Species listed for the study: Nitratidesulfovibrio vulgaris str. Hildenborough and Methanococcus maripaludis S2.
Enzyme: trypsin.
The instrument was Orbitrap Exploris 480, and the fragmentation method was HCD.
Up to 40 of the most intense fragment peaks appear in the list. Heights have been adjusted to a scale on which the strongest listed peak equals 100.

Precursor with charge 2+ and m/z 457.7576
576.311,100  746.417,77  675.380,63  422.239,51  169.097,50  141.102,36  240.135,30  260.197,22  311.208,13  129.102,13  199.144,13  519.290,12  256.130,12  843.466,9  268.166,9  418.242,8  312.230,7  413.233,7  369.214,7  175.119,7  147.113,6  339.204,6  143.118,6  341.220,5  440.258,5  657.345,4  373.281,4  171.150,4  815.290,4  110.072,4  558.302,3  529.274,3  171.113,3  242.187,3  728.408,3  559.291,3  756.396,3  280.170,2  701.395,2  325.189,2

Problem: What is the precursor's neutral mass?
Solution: First m/z − 1.00728, then × 2: 913.501 Da.

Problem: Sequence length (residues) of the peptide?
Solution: Number of residues: 10.

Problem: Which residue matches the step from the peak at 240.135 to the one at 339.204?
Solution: The match is valine (V): gap 99.069, residue mass 99.068.

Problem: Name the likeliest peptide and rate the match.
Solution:
#1 APAVGTGVSR (99%)

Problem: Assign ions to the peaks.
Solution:
141.102  a2
143.118  internal AV-28
169.097  b2
171.113  internal AV
175.119  y1
240.135  b3
268.166  internal PAV
311.208  a4
325.189  internal PAVG
339.204  b4
413.233  y9-18^2+
418.242  y4
422.239  y9^2+
519.290  y5
558.302  y6-18
576.311  y6
675.380  y7
728.408  y8-18
746.417  y8
843.466  y9

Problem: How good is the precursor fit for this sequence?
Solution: The calculated value is m/z 457.7563, and the resulting error is +2.8 ppm.

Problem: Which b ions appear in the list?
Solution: b2, b3 and b4.